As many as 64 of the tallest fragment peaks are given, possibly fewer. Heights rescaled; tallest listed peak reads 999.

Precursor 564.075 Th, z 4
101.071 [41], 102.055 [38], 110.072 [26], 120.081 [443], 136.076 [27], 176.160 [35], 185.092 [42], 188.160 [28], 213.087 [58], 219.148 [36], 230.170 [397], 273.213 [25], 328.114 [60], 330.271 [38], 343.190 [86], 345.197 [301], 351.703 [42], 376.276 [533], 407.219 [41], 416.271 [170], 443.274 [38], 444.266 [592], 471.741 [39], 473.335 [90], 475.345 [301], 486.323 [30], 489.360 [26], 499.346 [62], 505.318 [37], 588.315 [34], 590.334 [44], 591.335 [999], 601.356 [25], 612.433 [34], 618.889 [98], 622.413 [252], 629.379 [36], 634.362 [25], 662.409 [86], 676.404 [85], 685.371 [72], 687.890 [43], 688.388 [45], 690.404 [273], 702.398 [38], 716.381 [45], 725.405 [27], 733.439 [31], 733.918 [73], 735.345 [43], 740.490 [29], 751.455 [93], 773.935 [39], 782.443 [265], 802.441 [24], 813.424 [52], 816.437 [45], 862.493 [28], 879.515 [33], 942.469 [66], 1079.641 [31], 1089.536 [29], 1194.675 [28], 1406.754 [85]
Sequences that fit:
- [TMT6plex]-DVFVPDDK[TMT6plex]QEFVK[TMT6plex] (prob. 99%)
Calculated monoisotopic mass: 2252.2661 Da; Explained intensity: 83%; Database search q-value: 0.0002; From protein: Myosin-7 (MYH7, P12883); Position in protein: 36-48; Organism: Homo sapiens; Precursor neutral mass: 2252.271 Da; Residues whose order the peaks leave open: none
Matched peaks:
| m/z | ion |
|---|---|
| 376.276 | y1 +K[TMT6plex] |
| 475.345 | y2 +V |
| 622.413 | y3 +F |
| 751.455 | y4 +E |
| 879.515 | y5 +Q |
| 618.889 | y6++ +K[TMT6plex] |
| 676.404 | y7++ +D |
| 733.918 | y8++ +D |
| 782.443 | y9++ +P |
| 345.197 | b1 +[TMT6plex]-D |
| 444.266 | b2 +V |
| 591.335 | b3 +F |
| 690.404 | b4 +V |
| 687.890 | b8++ |
| 816.437 | b10++ +QE |
| 733.439 | y4-H2O |
| 862.493 | y5-NH3 |
| 725.405 | y8-NH3++ |
| 773.935 | y9-NH3++ |
| 416.271 | a2 |
| 662.409 | a4 |
| 185.092 | int PD-CO |
| 213.087 | int PD |
| 328.114 | int PDD |
| 486.323 | int K[TMT6plex]Q |
| 588.315 | int DDK[TMT6plex] |
| 601.356 | int DK[TMT6plex]Q |
| 685.371 | int PDDK[TMT6plex] |
| 716.381 | int DDK[TMT6plex]Q |
| 942.469 | int PDDK[TMT6plex]QE |
| 101.071 | Q immonium |
| 102.055 | E immonium |
| 120.081 | F immonium |
| 230.170 | cleaved tag |
| 688.388 | b8++ isotope |

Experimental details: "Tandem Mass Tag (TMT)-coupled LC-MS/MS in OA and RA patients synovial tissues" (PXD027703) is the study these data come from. Sample species: Homo sapiens. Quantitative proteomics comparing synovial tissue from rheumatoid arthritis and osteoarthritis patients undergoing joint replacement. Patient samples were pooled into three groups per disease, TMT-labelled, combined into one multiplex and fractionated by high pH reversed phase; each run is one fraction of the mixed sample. Conditions of this sample: run type: fraction series; material: synovial tissue; mixed groups: rheumatoid arthritis pools and osteoarthritis pools; extract: high pH reversed-phase peptide fraction. Protein cleavage by trypsin. Data were collected with HCD fragmentation on Q Exactive.